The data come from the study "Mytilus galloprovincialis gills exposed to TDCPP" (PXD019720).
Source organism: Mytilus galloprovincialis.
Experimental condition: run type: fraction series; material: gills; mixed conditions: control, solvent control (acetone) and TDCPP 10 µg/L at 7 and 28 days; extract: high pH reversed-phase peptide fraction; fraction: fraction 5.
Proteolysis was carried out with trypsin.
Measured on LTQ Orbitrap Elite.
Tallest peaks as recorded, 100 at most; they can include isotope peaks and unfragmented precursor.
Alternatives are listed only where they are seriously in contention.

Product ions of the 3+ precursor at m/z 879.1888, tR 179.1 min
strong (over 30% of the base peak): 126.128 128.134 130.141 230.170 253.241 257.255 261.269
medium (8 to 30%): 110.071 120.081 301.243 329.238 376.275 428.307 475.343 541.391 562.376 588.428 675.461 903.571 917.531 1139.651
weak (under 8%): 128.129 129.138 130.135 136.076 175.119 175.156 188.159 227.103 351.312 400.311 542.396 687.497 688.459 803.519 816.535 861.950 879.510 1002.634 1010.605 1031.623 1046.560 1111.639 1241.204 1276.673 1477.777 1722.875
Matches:
* (+229.16)-VVLFNDETEK(+229.16)VSEVLVK(+229.16), probability 99%
Mods: a TMT 6/10/11-plex tag on the N-terminus, a TMT 6/10/11-plex tag on K10 and a TMT 6/10/11-plex tag on K17; Theoretical neutral mass: 2634.5453 Da; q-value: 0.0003; Observed mass: 2634.545 Da
Fragment ions: 120.081 = F immonium, 126.128 = tag reporter, 128.129 = tag reporter, 128.134 = tag reporter, 129.138 = tag reporter, 130.135 = tag reporter, 130.141 = tag reporter, 230.170 = cleaved tag, 301.243 = a1, 329.238 = b1, 376.275 = y1, 400.311 = a2, 428.307 = b2, 475.343 = y2, 541.391 = b3, 542.396 = b3 isotope, 588.428 = y3, 687.497 = y4, 688.459 = b4, 816.535 = y5, 903.571 = y6, 917.531 = b6, 1002.634 = y7, 1276.673 = b9